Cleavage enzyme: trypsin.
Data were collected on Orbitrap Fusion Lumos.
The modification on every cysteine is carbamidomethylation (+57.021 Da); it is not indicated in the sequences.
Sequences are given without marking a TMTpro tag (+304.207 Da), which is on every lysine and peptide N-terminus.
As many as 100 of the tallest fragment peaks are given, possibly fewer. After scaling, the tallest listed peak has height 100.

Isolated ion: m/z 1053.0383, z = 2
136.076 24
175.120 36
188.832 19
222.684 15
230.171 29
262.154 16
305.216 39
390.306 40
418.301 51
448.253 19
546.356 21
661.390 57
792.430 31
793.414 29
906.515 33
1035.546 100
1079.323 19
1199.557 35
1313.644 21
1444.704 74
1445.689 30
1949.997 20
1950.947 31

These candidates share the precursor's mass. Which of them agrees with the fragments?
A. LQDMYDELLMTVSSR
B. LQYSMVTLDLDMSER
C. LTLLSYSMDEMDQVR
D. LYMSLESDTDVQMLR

LQDMYDELLMTVSSR, labeled A.

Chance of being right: 0.99
Fragment matches: y1 +R at 175.120, y2 +S at 262.154, y4 +VS at 448.253, y7 +LMT at 793.414, y8 +L at 906.515, y9 +E at 1035.546, y11 +YD at 1313.644, y12 +M at 1444.704, b1 +L at 418.301, b2 +Q at 546.356, b3 +D at 661.390, b4 +M at 792.430, b7 +YDE at 1199.557, a1 at 390.306, immonium Y at 136.076, intact tag at 305.216